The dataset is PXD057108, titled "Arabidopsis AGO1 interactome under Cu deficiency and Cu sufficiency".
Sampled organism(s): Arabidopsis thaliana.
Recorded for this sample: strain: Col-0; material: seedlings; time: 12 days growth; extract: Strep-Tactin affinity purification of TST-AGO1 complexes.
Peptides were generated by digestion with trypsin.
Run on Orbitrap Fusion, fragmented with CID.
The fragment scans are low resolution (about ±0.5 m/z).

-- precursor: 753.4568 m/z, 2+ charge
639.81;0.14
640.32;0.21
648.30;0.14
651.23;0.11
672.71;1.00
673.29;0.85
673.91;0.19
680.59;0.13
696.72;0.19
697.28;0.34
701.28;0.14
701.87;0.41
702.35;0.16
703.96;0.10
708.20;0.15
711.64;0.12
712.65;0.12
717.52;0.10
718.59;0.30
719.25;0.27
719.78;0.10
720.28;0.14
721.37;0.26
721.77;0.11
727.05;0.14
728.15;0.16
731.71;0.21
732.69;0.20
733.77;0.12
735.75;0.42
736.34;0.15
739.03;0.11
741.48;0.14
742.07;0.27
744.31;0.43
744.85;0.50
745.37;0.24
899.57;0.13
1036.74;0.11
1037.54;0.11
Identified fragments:
- 702.35: b_6-H2O
- 744.85: precursor-H2O^2
- 899.57: y_9
- 1036.74: y_10
Suggested sequence: VKELHISSPILAAK (confidence 0.90)
Mods: none
Calculated mass: 1504.8977 Da
Precursor error: +0.9 ppm
Intensity explained: 10%
Bonds covered: 2 of 13
Measured neutral mass: 1504.899 Da
Residues whose order the peaks leave open: V1-L4, I6-K14